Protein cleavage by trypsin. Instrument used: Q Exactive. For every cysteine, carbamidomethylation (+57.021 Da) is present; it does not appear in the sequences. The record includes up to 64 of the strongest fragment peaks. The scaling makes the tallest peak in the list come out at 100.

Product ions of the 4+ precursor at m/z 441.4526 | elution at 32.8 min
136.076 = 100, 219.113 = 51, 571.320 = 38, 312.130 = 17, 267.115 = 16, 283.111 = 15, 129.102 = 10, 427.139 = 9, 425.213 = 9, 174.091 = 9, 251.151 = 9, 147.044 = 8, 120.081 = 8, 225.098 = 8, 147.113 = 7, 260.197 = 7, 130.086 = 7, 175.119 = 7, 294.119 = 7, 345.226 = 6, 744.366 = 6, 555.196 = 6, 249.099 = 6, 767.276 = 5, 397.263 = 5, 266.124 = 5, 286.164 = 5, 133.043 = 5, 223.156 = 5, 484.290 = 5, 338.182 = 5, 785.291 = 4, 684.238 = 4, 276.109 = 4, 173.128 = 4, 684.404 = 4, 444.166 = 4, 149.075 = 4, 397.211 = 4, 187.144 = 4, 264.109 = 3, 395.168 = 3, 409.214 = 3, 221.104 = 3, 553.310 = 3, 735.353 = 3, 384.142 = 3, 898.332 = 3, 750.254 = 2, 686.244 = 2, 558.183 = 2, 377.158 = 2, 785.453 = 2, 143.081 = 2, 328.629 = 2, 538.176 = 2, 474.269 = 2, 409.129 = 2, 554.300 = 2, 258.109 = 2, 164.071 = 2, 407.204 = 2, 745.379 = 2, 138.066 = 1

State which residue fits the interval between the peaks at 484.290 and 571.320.
The separation is 87.030, consistent with serine (S) at residue mass 87.032.

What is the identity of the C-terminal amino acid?
Lysine, i.e. K.

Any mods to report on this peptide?
None to report.

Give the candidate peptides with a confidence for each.
YMCEHQETISSHLK
Match confidence: secure, 99%

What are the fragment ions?
129.102 = y1-H2O | 130.086 = y1-NH3 | 133.043 = C(cam) immonium | 136.076 = Y immonium | 147.113 = y1 | 223.156 = internal HL-CO | 225.098 = internal SH | 251.151 = internal HL | 258.109 = internal QE | 260.197 = y2 | 266.124 = internal HQ | 267.115 = a2 | 286.164 = y5++ | 294.119 = internal SSH-H2O | 312.130 = internal SSH | 338.182 = internal SHL | 377.158 = internal EHQ-H2O | 395.168 = internal EHQ | 409.129 = internal CEH-H2O | 425.213 = internal ISSH | 427.139 = internal CEH | 484.290 = y4 | 553.310 = y5-H2O | 554.300 = y5-NH3 | 555.196 = internal CEHQ | 558.183 = internal MCEH | 571.320 = y5 | 684.404 = y6 | 785.453 = y7

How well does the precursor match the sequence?
The computed m/z is 441.4526; the error is therefore -0.1 ppm.

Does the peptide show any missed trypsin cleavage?
Zero missed sites.

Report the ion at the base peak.
That's Y immonium at m/z 136.076, in other words the immonium ion of tyrosine.

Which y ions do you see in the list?
y1, y2, y4, y5, y6 and y7.